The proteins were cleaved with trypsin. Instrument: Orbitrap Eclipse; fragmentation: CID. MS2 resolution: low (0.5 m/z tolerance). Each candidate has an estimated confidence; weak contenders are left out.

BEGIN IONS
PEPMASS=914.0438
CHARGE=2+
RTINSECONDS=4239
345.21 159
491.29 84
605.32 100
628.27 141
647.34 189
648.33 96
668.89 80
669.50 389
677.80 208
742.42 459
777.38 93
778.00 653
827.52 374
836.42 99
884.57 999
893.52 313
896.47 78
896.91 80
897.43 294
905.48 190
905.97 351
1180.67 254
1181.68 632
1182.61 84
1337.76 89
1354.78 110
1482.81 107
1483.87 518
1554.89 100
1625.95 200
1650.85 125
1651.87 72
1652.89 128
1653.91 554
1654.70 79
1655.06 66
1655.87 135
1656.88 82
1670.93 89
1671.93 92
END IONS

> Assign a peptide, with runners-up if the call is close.
[+304.2071]-GERPVGQLLVEAVR - 0.99

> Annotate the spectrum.
345.21 y3, 491.29 b2, 647.34 b3, 648.33 b3 iso1, 668.89 y12^2+, 742.42 b11^2+, 777.38 b12^2+, 905.97 parent-17^2+, 1180.67 y11, 1482.81 b11, 1652.89 b13

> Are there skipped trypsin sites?
None present.

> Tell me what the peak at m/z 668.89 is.
Ion: y12^2+. m/z: 668.89. Corresponds to the last 12 residues (RPVGQLLVEAVR), charge 2+.